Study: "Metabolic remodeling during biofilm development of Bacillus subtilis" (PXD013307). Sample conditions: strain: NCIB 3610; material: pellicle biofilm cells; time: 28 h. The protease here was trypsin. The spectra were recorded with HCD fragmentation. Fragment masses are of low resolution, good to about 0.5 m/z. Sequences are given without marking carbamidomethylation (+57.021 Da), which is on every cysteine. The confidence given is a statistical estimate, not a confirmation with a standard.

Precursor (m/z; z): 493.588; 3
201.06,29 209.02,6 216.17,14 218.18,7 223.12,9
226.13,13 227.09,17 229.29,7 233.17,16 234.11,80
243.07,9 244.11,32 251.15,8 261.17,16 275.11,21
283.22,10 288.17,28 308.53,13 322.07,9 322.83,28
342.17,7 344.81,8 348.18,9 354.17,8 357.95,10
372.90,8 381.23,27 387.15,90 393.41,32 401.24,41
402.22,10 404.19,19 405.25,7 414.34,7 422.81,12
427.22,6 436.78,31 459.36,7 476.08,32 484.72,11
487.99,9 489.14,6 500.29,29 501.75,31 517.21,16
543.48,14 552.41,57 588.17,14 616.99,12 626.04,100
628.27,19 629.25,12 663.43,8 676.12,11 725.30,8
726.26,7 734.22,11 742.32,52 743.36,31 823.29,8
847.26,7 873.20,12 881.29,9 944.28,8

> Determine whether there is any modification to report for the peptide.
No modification to report.

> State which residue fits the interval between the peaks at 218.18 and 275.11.
The difference is 56.93, which corresponds to glycine (G), residue mass 57.02.

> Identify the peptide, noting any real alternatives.
* EVFTREEAIEGAK	confident

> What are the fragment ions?
201.06 → a2 or y2-NH3
218.18 → y2
229.29 → b2
275.11 → y3
348.18 → a3
404.19 → y4
500.29 → y5-NH3
501.75 → y9^2
517.21 → y5
552.41 → y10^2
588.17 → y6
626.04 → y11^2

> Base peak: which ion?
m/z 626.04 corresponds to y11^2, i.e. the last 11 residues (FTREEAIEGAK), charge 2+.

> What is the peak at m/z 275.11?
The peak at m/z 275.11 is assigned to y3, which represents the last 3 residues (GAK), charge 1+.

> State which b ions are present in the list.
b2.

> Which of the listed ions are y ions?
y2, y3, y4, y5, y6, y9, y10 and y11.